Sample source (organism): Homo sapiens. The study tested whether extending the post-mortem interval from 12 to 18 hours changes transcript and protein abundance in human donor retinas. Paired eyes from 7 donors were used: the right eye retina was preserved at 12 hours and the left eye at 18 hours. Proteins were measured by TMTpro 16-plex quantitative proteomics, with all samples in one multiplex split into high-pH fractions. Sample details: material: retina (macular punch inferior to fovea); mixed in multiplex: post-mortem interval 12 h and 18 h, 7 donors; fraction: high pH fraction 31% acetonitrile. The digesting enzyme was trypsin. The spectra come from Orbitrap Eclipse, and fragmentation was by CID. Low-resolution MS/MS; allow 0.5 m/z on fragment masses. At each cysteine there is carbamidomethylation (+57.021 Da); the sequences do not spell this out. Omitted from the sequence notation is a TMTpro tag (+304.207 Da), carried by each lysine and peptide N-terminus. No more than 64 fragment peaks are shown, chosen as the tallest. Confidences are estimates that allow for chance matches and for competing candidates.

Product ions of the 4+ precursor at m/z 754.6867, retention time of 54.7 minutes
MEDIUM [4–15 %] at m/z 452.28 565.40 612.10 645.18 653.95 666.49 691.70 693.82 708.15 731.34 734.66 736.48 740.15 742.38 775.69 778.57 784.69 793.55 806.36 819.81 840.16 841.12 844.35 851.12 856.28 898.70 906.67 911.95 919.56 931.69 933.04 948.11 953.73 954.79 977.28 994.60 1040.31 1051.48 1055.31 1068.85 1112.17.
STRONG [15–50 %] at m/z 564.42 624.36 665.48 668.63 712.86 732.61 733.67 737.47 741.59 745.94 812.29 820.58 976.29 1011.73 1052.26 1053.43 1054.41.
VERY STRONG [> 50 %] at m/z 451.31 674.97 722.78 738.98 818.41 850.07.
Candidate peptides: {"KTAAELLQSQGSQAGGSQTLK": "99%"}
PTMs: only the fixed ones
Calculated monoisotopic mass: 3014.7182 Da
Intensity explained: 31%
Backbone bonds with an ion: 15 of 20
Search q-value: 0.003
Neutral mass: 3014.718 Da
Order not shown by the fragments: T2-A3, A4-L6, S9-Q10, G11-S12
Fragment annotation: y1+ = 451.31 | y1+ isotope = 452.28 | y2+ = 564.42 | y2+ isotope = 565.40 | b6++ = 612.10 | y3+ = 665.48 | y3+ isotope = 666.49 | b7++ = 668.63 | b8++ = 732.61 | b1+ = 737.47 | y4+ = 793.55 | b2-H2O+ = 820.58 | b10++ = 840.16 | b12++ = 911.95 | y6-H2O+ = 919.56 | b13++ = 976.29 | y7+ = 994.60 | b14++ = 1011.73 | b15++ = 1040.31 | y18++ = 1054.41 | b16++ = 1068.85 | b17++ = 1112.17